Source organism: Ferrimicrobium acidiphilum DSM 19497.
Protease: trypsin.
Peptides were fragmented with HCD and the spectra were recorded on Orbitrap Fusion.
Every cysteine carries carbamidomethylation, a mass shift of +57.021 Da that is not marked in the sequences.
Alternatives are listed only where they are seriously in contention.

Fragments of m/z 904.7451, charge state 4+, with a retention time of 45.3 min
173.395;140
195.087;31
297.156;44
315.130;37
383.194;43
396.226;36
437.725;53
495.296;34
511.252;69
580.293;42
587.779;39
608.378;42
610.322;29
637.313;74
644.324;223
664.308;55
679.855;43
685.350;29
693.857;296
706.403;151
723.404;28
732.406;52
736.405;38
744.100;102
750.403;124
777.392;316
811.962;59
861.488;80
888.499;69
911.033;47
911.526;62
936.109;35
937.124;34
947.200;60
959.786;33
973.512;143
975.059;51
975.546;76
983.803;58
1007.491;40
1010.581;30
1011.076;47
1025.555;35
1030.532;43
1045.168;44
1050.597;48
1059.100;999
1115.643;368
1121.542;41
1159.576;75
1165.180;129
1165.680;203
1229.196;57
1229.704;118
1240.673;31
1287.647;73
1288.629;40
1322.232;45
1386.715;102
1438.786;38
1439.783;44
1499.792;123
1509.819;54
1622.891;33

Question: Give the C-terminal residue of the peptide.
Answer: K, that is, lysine.

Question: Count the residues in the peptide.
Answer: The peptide has 36 residues.

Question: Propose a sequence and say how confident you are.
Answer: GHPSLGDIPVGEQVLPAQVVIAAQTLHGVGVAWATK
Reliability: 0.99

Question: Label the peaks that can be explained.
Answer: 732.41 [y7], 888.50 [y9], 1025.56 [y10], 1438.79 [y14], 1509.82 [y15], 1622.89 [y16], 811.96 [y16++], 861.49 [y17++], 911.03 [y18++], 975.06 [y19++], 1010.58 [y20++], 1059.10 [y21++], 706.40 [y21+++], 1115.64 [y22++], 744.10 [y22+++], 1165.18 [y23++], 1229.20 [y24++], 1322.23 [y26++], 947.20 [y28+++], 195.09 [b2], 664.31 [b7], 777.39 [b8], 437.73 [b9++], 973.51 [b10], 1030.53 [b11], 1159.58 [b12], 580.29 [b12++], 1287.65 [b13], 644.32 [b13++], 1386.72 [b14], 693.86 [b14++], 1499.79 [b15], 750.40 [b15++], 1050.60 [y21-NH3++], 685.35 [b14-NH3++], 297.16 [int. PAQ], 315.13 [int. GEQ], 383.19 [int. GDIP], 396.23 [int. PAQV], 495.30 [int. PAQVV], 511.25 [int. PVGEQ], 608.38 [int. PAQVVI], 610.32 [int. PVGEQV], 911.53 [y18++ iso1], 1011.08 [y20++ iso1], 1165.68 [y23++ iso1], 1229.70 [y24++ iso1], 1439.78 [y14 iso1]